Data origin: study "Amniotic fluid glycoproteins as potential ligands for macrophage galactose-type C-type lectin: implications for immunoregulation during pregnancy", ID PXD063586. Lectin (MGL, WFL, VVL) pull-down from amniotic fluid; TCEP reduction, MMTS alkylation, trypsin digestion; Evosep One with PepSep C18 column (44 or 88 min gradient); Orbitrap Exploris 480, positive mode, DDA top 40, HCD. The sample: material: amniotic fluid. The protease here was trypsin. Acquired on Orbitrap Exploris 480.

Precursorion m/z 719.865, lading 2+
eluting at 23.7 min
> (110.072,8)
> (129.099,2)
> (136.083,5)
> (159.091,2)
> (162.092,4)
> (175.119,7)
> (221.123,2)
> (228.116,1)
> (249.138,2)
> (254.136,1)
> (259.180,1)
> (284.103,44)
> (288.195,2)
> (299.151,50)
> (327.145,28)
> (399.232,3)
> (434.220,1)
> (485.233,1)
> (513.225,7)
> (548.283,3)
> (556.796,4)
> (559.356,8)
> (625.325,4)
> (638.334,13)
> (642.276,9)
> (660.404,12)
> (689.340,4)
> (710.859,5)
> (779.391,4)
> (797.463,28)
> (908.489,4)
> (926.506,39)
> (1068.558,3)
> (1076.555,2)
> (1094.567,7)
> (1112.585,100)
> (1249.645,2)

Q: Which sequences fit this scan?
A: (+26)-YHWEHTGLTLR (strong, 85%); other (very weak, 15%)

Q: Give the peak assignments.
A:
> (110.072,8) [imm(H)]
> (129.099,2) [none]
> (136.083,5) [none]
> (159.091,2) [imm(W)]
> (162.092,4) [a1]
> (175.119,7) [y1]
> (221.123,2) [none]
> (228.116,1) [none]
> (249.138,2) [none]
> (254.136,1) [none]
> (259.180,1) [none]
> (284.103,44) [none]
> (288.195,2) [none]
> (299.151,50) [a2]
> (327.145,28) [b2]
> (399.232,3) [y7++]
> (434.220,1) [none]
> (485.233,1) [a3]
> (513.225,7) [b3]
> (548.283,3) [y9-NH3++]
> (556.796,4) [y9++]
> (559.356,8) [y5]
> (625.325,4) [y10++]
> (638.334,13) [none]
> (642.276,9) [none]
> (660.404,12) [y6]
> (689.340,4) [none]
> (710.859,5) [p-H2O++]
> (779.391,4) [none]
> (797.463,28) [y7]
> (908.489,4) [y8-H2O]
> (926.506,39) [y8]
> (1068.558,3) [none]
> (1076.555,2) [none]
> (1094.567,7) [y9-H2O]
> (1112.585,100) [y9]
> (1249.645,2) [y10]